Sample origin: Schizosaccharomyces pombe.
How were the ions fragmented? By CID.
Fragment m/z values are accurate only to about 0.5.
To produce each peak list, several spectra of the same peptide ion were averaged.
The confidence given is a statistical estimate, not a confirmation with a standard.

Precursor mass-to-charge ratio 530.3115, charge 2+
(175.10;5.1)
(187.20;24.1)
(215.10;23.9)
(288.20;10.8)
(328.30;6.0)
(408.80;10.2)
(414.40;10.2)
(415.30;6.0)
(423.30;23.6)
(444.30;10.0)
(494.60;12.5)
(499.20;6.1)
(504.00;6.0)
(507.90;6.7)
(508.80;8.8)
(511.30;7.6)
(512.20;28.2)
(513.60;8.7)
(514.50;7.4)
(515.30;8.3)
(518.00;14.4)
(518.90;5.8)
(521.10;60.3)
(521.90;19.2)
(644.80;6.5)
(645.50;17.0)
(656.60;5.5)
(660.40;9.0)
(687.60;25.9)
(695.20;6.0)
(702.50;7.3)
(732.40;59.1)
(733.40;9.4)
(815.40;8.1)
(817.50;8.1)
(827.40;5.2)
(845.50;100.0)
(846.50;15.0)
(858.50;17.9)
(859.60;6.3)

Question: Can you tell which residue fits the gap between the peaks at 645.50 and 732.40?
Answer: The gap equals 86.90 and corresponds to serine (S), which has a residue mass of 87.03.

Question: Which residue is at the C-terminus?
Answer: Arginine, R.

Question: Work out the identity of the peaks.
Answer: 175.10 -> y1; 187.20 -> a2; 215.10 -> b2; 288.20 -> y2; 328.30 -> b3; 414.40 -> y8-H2O++; 415.30 -> b4; 423.30 -> y8++; 444.30 -> y4; 511.30 -> b5-H2O; 512.20 -> b5-NH3; 521.10 -> precursor-H2O++; 645.50 -> y6; 732.40 -> y7; 733.40 -> y7 iso1; 827.40 -> y8-H2O; 845.50 -> y8; 846.50 -> y8 iso1

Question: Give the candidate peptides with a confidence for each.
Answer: TLLSNSGVLR
Chance of being right: 0.99

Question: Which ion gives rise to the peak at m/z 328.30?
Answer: You are looking at b3 at m/z 328.30, which corresponds to the first 3 residues (TLL), charge 1+.

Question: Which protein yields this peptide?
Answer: Serine/threonine-protein kinase sid2 (sid2, Q09898), residues 295 to 304.

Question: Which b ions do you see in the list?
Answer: b2, b3 and b4.